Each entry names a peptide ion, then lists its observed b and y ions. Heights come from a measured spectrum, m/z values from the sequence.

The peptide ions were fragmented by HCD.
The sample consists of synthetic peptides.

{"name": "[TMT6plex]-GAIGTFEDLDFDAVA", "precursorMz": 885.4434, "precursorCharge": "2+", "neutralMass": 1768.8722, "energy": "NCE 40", "mz_values": [189.123, 287.192, 358.229, 471.313, 528.334, 629.382, 776.450, 905.493, 1020.520, 1133.604, 1248.631], "intensity_values": [5, 9, 35, 54, 40, 93, 44, 32, 100, 7, 25], "annotation": ["y2", "b1", "b2", "b3", "b4", "b5", "b6", "b7", "b8", "b9", "b10"]}

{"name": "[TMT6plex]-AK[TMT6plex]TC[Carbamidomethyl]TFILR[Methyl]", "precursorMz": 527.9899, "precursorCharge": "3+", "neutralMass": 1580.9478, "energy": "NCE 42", "mz_values": [189.135, 301.207, 302.219, 329.736, 380.260, 415.303, 460.275, 510.799, 562.371, 584.333, 640.875, 641.381, 663.419, 697.418, 823.449, 924.497, 1020.591, 1167.660], "intensity_values": [100, 11, 7, 6, 7, 4, 16, 46, 4, 37, 9, 10, 5, 3, 5, 6, 1, 1], "annotation": ["y1", "b1", "y2", "b2(2+)", "b3(2+)", "y3", "b4(2+)", "b5(2+)", "y4", "b6(2+)", "b7(2+)", "y8(2+)", "y5", "b8(2+)", "y6", "y7", "b5", "b6"]}

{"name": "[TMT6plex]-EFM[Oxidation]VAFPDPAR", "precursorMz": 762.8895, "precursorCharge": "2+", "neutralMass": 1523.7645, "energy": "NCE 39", "mz_values": [175.119, 343.209, 359.213, 506.281, 555.289, 653.317, 702.357, 752.385, 773.394, 823.422, 872.462, 970.491, 1182.570], "intensity_values": [24, 100, 14, 9, 1, 4, 1, 3, 2, 3, 2, 1, 1], "annotation": ["y1", "y3", "b1", "b2", "y5", "b3", "y6", "b4", "y7", "b5", "y8", "b6", "b8"]}

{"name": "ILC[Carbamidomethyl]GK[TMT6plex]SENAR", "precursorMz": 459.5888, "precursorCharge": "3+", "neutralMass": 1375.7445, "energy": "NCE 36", "mz_values": [175.119, 227.175, 246.156, 360.199, 387.206, 444.762, 467.269, 489.242, 495.780, 575.795, 601.824, 632.337], "intensity_values": [28, 4, 4, 7, 3, 4, 4, 2, 36, 100, 2, 38], "annotation": ["y1", "b2", "y2", "y3", "b3", "b6(2+)", "y6(2+)", "y4", "y7(2+)", "y8(2+)", "b9(2+)", "y9(2+)"]}

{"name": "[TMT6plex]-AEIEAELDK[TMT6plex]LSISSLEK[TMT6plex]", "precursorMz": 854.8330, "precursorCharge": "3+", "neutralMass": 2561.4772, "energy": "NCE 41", "mz_values": [301.207, 376.276, 430.250, 505.318, 543.334, 618.402, 672.377, 705.434, 729.416, 731.966, 743.414, 785.958, 789.479, 792.466, 829.474, 846.021, 872.456, 886.016, 905.551, 910.543, 929.532, 946.061, 973.048, 985.540, 992.583, 1010.583, 1029.590, 1067.125, 1094.112, 1100.567, 1105.667, 1131.646, 1457.825, 1462.925], "intensity_values": [44, 69, 100, 29, 38, 17, 61, 27, 38, 53, 32, 19, 5, 52, 27, 8, 47, 6, 15, 4, 9, 7, 6, 15, 39, 5, 6, 5, 4, 53, 17, 5, 2, 2], "annotation": ["b1", "y1", "b2", "y2", "b3", "y3", "b4", "y4", "b9(2+)", "y9(2+)", "b5", "b10(2+)", "y10(2+)", "y5", "b11(2+)", "y11(2+)", "b6", "b12(2+)", "y6", "y12(2+)", "b13(2+)", "y13(2+)", "b14(2+)", "b7", "y7", "y14(2+)", "b15(2+)", "y15(2+)", "b16(2+)", "b8", "y8", "y16(2+)", "b9", "y9"]}

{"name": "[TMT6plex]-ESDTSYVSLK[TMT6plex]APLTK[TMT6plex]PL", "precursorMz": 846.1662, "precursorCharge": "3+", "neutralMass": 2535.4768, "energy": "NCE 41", "mz_values": [229.155, 359.213, 446.245, 561.272, 586.413, 662.319, 663.450, 687.460, 719.992, 749.352, 763.508, 784.932, 800.544, 820.451, 868.977, 897.597, 912.415, 925.519, 968.634, 976.043, 988.613, 1011.483, 1089.643, 1098.515, 1211.599, 1526.008, 1568.857], "intensity_values": [26, 53, 16, 100, 21, 23, 8, 28, 5, 56, 7, 68, 8, 40, 3, 57, 50, 9, 18, 5, 4, 37, 2, 29, 13, 2, 3], "annotation": ["y2", "b1", "b2", "b3", "y3", "b4", "y8(2+)", "y4", "y9(2+)", "b5", "y10(2+)", "b10(2+)", "y5", "b11(2+)", "b12(2+)", "y6", "b6", "b13(2+)", "y7", "b14(2+)", "y14(2+)", "b7", "y16(2+)", "b8", "b9", "y10", "b10"]}

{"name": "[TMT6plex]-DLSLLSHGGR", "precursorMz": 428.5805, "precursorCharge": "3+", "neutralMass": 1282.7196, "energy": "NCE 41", "mz_values": [175.119, 213.614, 232.140, 257.130, 289.162, 345.197, 426.221, 458.281, 513.253, 545.313, 626.337, 658.397, 739.421, 771.481, 826.453], "intensity_values": [19, 22, 4, 5, 44, 47, 19, 44, 38, 100, 9, 23, 1, 3, 1], "annotation": ["y1", "y4(2+)", "y2", "y5(2+)", "y3", "b1", "y4", "b2", "y5", "b3", "y6", "b4", "y7", "b5", "y8"]}